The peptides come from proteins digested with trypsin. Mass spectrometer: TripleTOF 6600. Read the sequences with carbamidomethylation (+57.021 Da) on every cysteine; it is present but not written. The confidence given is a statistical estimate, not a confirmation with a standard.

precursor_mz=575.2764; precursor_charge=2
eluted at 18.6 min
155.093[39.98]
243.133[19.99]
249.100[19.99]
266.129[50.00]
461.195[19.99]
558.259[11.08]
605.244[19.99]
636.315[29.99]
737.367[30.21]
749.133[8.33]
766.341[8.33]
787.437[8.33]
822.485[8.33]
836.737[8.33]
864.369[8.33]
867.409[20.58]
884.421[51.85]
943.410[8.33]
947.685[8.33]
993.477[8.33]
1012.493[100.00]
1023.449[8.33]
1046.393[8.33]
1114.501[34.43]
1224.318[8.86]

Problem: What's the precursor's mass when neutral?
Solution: 1148.538 Da = 2 × (m/z − 1.00728).

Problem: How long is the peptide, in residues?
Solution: 9 residues in total.

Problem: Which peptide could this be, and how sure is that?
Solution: HQFTTCLSR [99%]

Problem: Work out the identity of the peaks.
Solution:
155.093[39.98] ?
243.133[19.99] ?
249.100[19.99] b2-NH3
266.129[50.00] b2
461.195[19.99] ?
558.259[11.08] ?
605.244[19.99] ?
636.315[29.99] y5
737.367[30.21] y6
749.133[8.33] ?
766.341[8.33] ?
787.437[8.33] ?
822.485[8.33] ?
836.737[8.33] ?
864.369[8.33] ?
867.409[20.58] y7-NH3
884.421[51.85] y7
943.410[8.33] ?
947.685[8.33] ?
993.477[8.33] ?
1012.493[100.00] y8
1023.449[8.33] ?
1046.393[8.33] ?
1114.501[34.43] ?
1224.318[8.86] ?